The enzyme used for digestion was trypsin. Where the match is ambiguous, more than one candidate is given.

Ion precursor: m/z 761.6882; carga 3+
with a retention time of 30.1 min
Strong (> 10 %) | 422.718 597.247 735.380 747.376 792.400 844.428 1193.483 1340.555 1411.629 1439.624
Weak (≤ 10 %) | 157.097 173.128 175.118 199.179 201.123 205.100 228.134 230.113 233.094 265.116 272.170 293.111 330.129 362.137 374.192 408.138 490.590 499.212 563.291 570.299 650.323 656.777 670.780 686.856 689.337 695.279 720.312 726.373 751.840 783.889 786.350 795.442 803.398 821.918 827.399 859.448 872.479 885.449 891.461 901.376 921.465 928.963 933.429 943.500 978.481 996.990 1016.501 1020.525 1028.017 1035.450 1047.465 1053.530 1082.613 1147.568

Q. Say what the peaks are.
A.
m/z 175.12: y1
m/z 230.11: int. SAA
m/z 265.12: a2
m/z 272.17: y2
m/z 293.11: b2
m/z 374.19: y6 2+
m/z 408.14: b3
m/z 422.72: y7 2+
m/z 499.21: int. PGSAAD
m/z 563.29: y4
m/z 597.25: b11 2+
m/z 650.32: y5
m/z 670.78: b12 2+
m/z 695.28: b5
m/z 720.31: b13 2+
m/z 747.38: y6
m/z 827.40: y7-NH3
m/z 844.43: y7
m/z 943.50: y8
m/z 1193.48: b11
m/z 1340.56: b12
m/z 1411.63: a13
m/z 1439.62: b13

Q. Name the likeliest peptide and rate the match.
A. YEDMRPGSAADFVPPSYQPR
Reliability: high

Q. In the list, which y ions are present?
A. y1, y2, y4, y5, y6, y7 and y8.

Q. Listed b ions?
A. b2, b3, b5, b11, b12 and b13.

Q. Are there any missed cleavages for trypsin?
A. No missed sites.